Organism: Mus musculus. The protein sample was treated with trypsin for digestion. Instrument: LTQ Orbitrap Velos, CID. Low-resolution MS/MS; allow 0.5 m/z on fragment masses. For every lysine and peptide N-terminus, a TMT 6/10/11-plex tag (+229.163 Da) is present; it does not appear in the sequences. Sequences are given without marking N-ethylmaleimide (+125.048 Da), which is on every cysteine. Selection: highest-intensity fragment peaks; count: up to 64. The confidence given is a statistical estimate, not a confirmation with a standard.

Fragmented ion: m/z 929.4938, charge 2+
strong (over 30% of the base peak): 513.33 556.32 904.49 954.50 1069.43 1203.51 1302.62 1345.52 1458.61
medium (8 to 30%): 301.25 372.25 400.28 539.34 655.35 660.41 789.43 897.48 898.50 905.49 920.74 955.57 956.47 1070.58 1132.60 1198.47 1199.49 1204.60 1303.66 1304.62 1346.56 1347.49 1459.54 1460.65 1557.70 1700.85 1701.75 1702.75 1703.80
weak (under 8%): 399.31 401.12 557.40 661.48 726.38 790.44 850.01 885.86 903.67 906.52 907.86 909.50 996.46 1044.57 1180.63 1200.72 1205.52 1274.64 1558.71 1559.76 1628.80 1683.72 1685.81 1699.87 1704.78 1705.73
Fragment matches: y5 556.32, y6 655.35, y7 726.38, y8 954.50, y9 1069.43, y10 1198.47, y11 1345.52, y12 1458.61, y13 1557.70, b1 301.25, b2 400.28, b3 513.33, b4 660.41, b5 789.43, b6 904.49, b7 1132.60, b8 1203.51, b9 1302.62, b13 1683.72, y5-NH3 539.34, y10-H2O 1180.63, a2 372.25, a9 1274.64, prec-H2O 2+ 920.74, b2 iso1 401.12, y5 iso1 557.40, b4 iso1 661.48, b5 iso1 790.44, b6 iso1 905.49, y8 iso1 955.57, y9 iso1 1070.58, y10 iso1 1199.49, b8 iso1 1204.60, b9 iso1 1303.66, y11 iso1 1346.56, y12 iso1 1459.54, y13 iso1 1558.71
Proposed peptides:
1. AVIFEDCAVPVANR (confidence 99%)
Formula: C80[13C]4H133N20[15N]O24S | Theoretical neutral mass: 1856.9658 Da | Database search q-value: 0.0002 | From protein: Isobutyryl-CoA dehydrogenase, mitochondrial (Acad8, Q9D7B6) | Protein positions: 243-256 | Species: Mus musculus | Measured neutral mass: 1856.973 Da